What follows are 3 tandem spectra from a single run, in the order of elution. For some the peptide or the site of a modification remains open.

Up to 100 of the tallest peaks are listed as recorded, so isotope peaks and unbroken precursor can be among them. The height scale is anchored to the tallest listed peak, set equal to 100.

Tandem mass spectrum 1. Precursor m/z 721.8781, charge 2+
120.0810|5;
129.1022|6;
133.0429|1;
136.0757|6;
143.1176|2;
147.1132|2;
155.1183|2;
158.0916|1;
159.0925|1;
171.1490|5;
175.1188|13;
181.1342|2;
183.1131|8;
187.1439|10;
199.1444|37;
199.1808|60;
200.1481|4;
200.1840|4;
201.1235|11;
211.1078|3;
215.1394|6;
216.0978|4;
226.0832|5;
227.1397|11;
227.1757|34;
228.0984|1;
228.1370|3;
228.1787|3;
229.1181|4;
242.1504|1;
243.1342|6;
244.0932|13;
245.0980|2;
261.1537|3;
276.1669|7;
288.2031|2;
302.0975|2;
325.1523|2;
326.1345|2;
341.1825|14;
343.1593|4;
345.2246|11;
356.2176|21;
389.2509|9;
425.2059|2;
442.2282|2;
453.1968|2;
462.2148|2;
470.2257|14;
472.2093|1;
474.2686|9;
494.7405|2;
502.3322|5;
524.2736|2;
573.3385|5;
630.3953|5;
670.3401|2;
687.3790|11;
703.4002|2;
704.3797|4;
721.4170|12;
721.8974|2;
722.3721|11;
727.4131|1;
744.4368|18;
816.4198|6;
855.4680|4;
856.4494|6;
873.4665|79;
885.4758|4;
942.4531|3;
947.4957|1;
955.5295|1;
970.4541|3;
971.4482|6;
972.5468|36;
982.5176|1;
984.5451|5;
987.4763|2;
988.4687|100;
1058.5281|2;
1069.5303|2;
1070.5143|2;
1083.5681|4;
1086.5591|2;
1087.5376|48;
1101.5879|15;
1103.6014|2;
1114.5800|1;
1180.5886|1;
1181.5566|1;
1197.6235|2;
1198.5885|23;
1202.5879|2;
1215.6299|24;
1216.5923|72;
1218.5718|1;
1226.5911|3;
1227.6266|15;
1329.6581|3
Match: LIEVN[+0.9840]GQ[+0.9840]NVEGLR (probable)
PTMs: deamidation on N5 and deamidation on Q7
Source protein: Na(+)/H(+) exchange regulatory cofactor NHE-RF2 (NHERF2, Q15599)
Protein's organism: Homo sapiens
Interpreted peaks: y9 988.4687, y11 1216.5923, a2 199.1808, y10 1087.5376, b2 227.1757, b3 356.2176, y1 175.1188, int. Q[+0.9840]N 244.0932, y6 687.3790, int. EV-CO 201.1235, y3 345.2246, y4 474.2686, int. IE-CO 215.1394, y7 816.4198, y9-NH3 971.4482, int. IE 243.1342, y5 573.3385, a2+i 200.1840, int. EV 229.1181, int. Q[+0.9840]N-CO 216.0978, int. Q[+0.9840]NV 343.1593, y12 1329.6581, y9-H2O 970.4541, b2+i 228.1787, int. EV-H2O 211.1078, y10-NH3 1070.5143, int. N[+0.9840]GQ[+0.9840] 302.0975, y10-H2O 1069.5303, int. Q[+0.9840]N+i 245.0980, y2 288.2031, y9^2 494.7405, y1-NH3 158.0916

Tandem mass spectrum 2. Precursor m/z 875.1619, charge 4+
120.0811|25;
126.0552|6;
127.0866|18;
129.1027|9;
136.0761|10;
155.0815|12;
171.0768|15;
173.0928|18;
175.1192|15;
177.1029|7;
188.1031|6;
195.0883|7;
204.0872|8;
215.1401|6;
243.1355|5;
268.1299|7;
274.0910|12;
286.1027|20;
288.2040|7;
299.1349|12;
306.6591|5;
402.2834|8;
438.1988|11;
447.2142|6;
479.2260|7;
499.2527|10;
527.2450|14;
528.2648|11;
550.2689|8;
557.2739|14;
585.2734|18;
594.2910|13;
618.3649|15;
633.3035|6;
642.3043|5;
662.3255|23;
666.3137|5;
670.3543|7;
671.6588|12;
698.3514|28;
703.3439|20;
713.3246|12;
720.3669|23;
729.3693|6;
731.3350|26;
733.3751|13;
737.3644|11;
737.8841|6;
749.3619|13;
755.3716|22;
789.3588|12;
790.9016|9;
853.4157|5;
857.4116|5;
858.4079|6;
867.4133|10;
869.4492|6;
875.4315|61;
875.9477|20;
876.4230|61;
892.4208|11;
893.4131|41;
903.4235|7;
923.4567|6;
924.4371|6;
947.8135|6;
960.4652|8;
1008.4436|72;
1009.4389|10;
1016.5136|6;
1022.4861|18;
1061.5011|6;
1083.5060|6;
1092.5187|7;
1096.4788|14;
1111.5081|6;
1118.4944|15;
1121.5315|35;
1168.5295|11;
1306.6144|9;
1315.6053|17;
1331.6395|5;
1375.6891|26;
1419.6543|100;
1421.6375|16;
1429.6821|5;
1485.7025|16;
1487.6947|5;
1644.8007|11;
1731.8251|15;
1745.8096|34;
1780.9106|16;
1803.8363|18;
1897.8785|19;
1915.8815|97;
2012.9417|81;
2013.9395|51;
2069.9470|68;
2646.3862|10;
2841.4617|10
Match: GFP[+15.9949]GDAGLP[+15.9949]GPP[+15.9949]GFLGPP[+15.9949]GPAGTP[+15.9949]GQIDC[+57.0215]DTDVKR (possible); or GFP[+15.9949]GDAGLPGP[+15.9949]P[+15.9949]GFLGPP[+15.9949]GPAGTP[+15.9949]GQIDC[+57.0215]DTDVKR (unlikely)
Interpreted peaks (best match): y12 1419.6543, y18 1915.8815, y19 2012.9417, y8 1008.4436, y20 2069.9470, y19+i 2013.9395, y7 893.4131, y9 1121.5315, y16 1745.8096, b8 731.3350, imm(F) 120.0811, a8 703.3439, int. P[+15.9949]GD 286.1027, y18-H2O 1897.8785, int. GP-CO 127.0866, b14 1315.6053, b16 1485.7025, y5 618.3649, int. P[+15.9949]G 171.0768, y1 175.1192, int. P[+15.9949]GQID 527.2450, y6 733.3751, int. P[+15.9949]GQ 299.1349, y14^2 789.3588, int. GP 155.0815, y19^3 671.6588, b8-H2O 713.3246, y7-H2O^2 438.1988, b13 1168.5295, y8+i 1009.4389, y11 1306.6144, y15^3 550.2689, y3 402.2834, a2 177.1029, int. P[+15.9949]GP 268.1299, b12 1111.5081, y7^2 447.2142, y21-NH3^2 1083.5060

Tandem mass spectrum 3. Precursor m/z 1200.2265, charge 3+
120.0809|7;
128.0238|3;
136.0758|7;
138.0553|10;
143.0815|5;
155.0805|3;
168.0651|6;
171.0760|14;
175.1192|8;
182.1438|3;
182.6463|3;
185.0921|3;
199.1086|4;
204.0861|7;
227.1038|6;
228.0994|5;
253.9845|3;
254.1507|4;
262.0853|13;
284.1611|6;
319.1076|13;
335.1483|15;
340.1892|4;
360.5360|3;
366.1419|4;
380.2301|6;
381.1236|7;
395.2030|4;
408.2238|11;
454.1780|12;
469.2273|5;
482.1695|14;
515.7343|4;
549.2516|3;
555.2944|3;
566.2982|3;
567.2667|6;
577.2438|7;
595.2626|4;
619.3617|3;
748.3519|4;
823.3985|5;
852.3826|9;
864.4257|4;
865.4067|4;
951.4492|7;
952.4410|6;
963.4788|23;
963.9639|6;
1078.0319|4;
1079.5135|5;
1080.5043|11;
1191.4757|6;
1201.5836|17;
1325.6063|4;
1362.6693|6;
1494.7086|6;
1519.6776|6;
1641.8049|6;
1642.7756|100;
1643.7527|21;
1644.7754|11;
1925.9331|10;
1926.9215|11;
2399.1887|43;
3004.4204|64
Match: TC[+57.0215]GYIPELEYGYVQPSVPPYQHGVSVEVN[+0.9840]C[+57.0215]R (probable)
PTMs: carbamidomethylation on C2, deamidation on N29 and carbamidomethylation on C30
Source protein: Complement factor H-related protein 5 (CFHR5, Q9BXR6)
Protein's organism: Homo sapiens
Interpreted peaks: y14 1642.7756, y26 3004.4204, y17^2 963.4788, y2 335.1483, b4 482.1695, b3 319.1076, b2 262.0853, a4 454.1780, y17+i 1926.9215, y17 1925.9331, y1 175.1192, int. C[+57.0215]GY 381.1236, imm(Y) 136.0758, b5-H2O 577.2438, int. PSV 284.1611, int. PE 227.1038, int. PELE 469.2273, int. IPE 340.1892, b5 595.2626, int. PE-CO 199.1086, int. PS 185.0921, y4 549.2516

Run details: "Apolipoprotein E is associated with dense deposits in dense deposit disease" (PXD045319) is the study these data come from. Species of origin: Homo sapiens. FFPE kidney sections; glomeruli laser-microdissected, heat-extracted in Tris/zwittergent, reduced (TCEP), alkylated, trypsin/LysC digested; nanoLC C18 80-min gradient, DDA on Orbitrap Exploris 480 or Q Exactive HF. Conditions of this sample: material: laser-microdissected glomeruli (FFPE kidney biopsy). Digestion protease: trypsin.